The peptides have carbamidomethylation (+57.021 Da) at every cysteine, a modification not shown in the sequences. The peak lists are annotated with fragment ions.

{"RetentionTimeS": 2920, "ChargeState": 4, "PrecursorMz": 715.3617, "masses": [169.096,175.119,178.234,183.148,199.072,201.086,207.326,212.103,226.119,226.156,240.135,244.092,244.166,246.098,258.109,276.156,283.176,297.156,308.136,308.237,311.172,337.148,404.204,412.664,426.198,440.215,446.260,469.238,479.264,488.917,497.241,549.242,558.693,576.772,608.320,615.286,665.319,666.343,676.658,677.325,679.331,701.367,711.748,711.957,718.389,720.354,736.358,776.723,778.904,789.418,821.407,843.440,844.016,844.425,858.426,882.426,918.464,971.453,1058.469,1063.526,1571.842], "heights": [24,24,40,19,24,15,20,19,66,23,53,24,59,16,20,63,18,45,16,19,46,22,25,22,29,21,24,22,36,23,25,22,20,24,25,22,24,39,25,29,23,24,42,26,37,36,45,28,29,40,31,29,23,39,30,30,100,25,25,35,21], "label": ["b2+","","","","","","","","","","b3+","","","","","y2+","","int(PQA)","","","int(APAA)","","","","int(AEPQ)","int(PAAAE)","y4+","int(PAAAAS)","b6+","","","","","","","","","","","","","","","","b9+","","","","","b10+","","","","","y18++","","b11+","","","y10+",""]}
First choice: APAPAAPAAAEPQAEAPAAAASSEQSVAVKE, probability 90%
Monoisotopic mass: 2857.4094 Da | Precursor mass error: +2.9 ppm | Matched intensity: 33% | Cleavages seen: 10 of 30 | Source protein: Brain acid soluble protein 1 (Basp1, Q91XV3) | Position in protein: 196-226 | Organism: Mus musculus | Neutral mass: 2857.418 Da | Residues whose order the peaks leave open: A1-P2, P4-A6, P7-A9, P12-Q13, A14-A21, S22-V27, A28-V29, K30-E31

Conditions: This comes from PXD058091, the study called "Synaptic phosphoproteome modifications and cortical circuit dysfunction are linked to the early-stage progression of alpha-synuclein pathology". The sample originates from Mus musculus. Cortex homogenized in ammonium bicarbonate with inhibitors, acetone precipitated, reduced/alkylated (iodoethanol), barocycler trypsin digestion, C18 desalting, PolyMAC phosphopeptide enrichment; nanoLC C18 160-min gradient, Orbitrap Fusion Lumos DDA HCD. The sample: strain: C57; material: sensorimotor cortex homogenate; treatment: alpha-synuclein preformed fibrils; time: 3 months post-injection; extract: phosphopeptide enrichment (PolyMAC). The proteins were cleaved with trypsin. Precursors were fragmented using HCD; instrument: Orbitrap Fusion Lumos.